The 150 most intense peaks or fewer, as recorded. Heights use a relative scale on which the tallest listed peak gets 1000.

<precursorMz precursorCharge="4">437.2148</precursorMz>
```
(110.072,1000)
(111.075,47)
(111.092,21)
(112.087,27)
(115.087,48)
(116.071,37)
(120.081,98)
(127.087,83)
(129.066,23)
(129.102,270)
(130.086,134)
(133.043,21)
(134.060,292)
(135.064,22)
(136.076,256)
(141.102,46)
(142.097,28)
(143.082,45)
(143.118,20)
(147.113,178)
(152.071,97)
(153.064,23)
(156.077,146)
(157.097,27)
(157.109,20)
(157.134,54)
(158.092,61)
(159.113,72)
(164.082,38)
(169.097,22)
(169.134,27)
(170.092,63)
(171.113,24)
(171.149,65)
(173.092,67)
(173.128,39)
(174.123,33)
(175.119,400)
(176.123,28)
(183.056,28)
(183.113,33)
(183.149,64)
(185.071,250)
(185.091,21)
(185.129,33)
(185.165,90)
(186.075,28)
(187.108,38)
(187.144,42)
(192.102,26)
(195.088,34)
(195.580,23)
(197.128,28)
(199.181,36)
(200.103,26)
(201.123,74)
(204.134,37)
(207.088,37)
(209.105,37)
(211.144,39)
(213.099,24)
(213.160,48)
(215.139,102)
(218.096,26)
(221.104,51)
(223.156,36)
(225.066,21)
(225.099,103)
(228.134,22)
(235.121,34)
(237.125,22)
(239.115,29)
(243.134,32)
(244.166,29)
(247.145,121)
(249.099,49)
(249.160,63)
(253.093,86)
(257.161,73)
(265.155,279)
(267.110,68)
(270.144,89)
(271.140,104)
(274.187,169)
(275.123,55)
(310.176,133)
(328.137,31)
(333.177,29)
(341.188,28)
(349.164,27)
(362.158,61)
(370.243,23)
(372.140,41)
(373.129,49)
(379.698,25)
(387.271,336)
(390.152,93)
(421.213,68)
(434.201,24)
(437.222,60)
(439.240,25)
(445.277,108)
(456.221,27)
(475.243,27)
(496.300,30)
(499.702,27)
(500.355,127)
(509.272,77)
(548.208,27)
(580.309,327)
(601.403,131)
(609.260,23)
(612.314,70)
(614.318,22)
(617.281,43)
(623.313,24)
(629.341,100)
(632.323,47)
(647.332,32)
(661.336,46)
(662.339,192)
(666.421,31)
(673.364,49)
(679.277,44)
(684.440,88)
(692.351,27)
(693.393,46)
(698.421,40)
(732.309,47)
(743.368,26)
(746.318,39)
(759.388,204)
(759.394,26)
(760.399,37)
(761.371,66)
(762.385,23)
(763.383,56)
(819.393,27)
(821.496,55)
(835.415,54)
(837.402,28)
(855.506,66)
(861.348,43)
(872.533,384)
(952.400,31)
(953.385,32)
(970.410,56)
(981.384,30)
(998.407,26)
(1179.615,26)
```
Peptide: N(deam)HHINDEHM(ox)TIIVR - 95%
Modified residues: deamidation on N1 and oxidation on M9 | Molecular formula: C73H116N24O24S | Theoretical neutral mass: 1744.8315 Da | Error: -0.8 ppm | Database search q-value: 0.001
Peak labels: imm. H = 110.072; imm. H 13C = 111.075; imm. R-NH3 = 112.087; y1-H2O = 157.109; y1-NH3 = 158.092; y1 = 175.119; y1 13C = 176.123; b3 2+ = 195.580; a2 = 225.099; b2 = 253.093; y2-NH3 = 257.161; y2 = 274.187; a3 = 362.158; y3-NH3 = 370.243; b3-H2O = 372.140; b3-NH3 = 373.129; y3 = 387.271; b3 = 390.152; p-CH4SO 4+ = 421.213; b8 2+ = 499.702; y4 = 500.355; y5 = 601.403; b5 = 617.281; y6-CH4SO = 684.440; b6 = 732.309; y7-CH4SO = 821.496; b7 = 861.348; a8 = 970.410; b8-NH3 = 981.384; b8 = 998.407; y10-CH4SO = 1179.615

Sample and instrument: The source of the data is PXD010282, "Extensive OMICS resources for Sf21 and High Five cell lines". The study's record names Spodoptera frugiperda and Trichoplusia ni. Protease for the digest: trypsin. Where isotope peaks gave a fragment's charge, it was converted to its singly charged m/z.